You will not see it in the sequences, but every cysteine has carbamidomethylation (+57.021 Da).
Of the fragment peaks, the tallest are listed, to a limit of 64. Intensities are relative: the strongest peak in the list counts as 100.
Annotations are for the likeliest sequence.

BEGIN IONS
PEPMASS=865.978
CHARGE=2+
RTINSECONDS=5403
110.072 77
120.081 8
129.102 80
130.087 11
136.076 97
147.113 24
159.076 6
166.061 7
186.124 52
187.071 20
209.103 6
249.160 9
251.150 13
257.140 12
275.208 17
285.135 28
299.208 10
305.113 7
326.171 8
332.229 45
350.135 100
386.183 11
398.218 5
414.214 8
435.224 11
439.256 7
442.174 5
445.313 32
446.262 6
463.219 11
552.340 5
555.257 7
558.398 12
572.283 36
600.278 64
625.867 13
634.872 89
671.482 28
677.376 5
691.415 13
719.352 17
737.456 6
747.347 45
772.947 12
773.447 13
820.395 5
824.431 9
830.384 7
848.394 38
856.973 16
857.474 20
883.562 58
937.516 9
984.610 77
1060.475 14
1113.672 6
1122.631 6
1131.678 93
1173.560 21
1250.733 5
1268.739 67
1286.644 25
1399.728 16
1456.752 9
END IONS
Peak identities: y1 147.113, y2 275.208, y3 332.229, y4 445.313, y5 558.398, y6 671.482, y8 883.562, y9 984.610, y10 1131.678, y11 1268.739, y11++ 634.872, y12++ 691.415, y13++ 772.947, b2 187.071, b3 350.135, b4 463.219, b5 600.278, b6 747.347, b7 848.394, b9 1060.475, b10 1173.560, b11 1286.644, b12 1399.728, b13 1456.752, y1-H2O 129.102, y1-NH3 130.087, y10-H2O 1113.672, y11-H2O 1250.733, y11-H2O++ 625.867, b7-H2O 830.384, a2 159.076, a4 435.224, a5 572.283, a6 719.352, a7 820.395, precursor-H2O++ 856.973, internal GK 186.124, internal IH 251.150, internal HF-CO 257.140, internal HF 285.135, internal LGK 299.208, internal PDL 326.171, internal HFT 386.183, internal IHF 398.218, internal YIH 414.214, internal PDLL 439.256, internal PDLLL 552.340, immonium H 110.072, immonium F 120.081, immonium Y 136.076, y13++ M+1 773.447, precursor-H2O++ M+1 857.474
Best match: GEYIHFTPDLLLGKK (secure, 99%)
Mods: none | Formula: C82H127N19O22 | Theoretical neutral mass: 1729.9403 Da | Bond coverage: 12 of 14 | Residues whose order the peaks leave open: G1-E2, P8-D9

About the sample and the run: Sample organism: Homo sapiens. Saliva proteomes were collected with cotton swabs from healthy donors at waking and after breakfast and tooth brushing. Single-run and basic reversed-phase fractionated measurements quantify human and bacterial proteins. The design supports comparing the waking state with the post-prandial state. Recorded for this sample: material: saliva; clinical group: healthy; fraction: 4. The peptides come from proteins digested with trypsin. Peptides were fragmented with HCD.